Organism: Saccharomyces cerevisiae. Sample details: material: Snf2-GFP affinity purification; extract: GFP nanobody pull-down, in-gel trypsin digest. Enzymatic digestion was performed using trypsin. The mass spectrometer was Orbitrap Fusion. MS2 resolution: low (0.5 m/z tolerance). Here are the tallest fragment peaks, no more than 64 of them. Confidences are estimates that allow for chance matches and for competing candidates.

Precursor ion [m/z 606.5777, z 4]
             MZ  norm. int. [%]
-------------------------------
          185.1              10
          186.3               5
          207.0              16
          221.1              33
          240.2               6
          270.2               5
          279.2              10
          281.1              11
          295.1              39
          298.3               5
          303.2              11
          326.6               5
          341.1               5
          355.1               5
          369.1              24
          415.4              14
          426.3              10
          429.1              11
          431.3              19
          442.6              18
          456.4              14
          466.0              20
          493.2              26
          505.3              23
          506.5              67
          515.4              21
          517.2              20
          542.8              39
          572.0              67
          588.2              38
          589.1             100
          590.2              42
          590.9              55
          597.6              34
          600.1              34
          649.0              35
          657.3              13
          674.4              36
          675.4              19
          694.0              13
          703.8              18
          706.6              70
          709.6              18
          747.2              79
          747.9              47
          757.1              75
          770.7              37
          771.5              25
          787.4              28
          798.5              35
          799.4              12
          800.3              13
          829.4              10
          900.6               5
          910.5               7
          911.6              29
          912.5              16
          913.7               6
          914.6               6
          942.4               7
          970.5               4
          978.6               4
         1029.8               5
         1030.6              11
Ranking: {"IALQDKEITS[Formyl]VLSNLHESNKR": "80%", "IALQDKEIT[Formyl]SVLSNLHESNKR": "5%"}
Protein match: Transcription regulatory protein SNF12 (SNF12, P53628) | Neutral mass: 2422.282 Da
Marked peaks (top candidate): 303.2 (y2) | 442.6 (y7^2) | 649.0 (y11^2) | 706.6 (y12^2) | 757.1 (y13^2) | 505.3 (y13^3) | 942.4 (y16^2) | 709.6 (y18^3) | 747.2 (y19^3) | 185.1 (b2) | 298.3 (b3) | 426.3 (b4) | 798.5 (b7) | 911.6 (b8) | 456.4 (b8^2) | 270.2 (a3) | 542.8 (y14^3 or y9^2) | 799.4 (b7 13C) | 912.5 (b8 13C)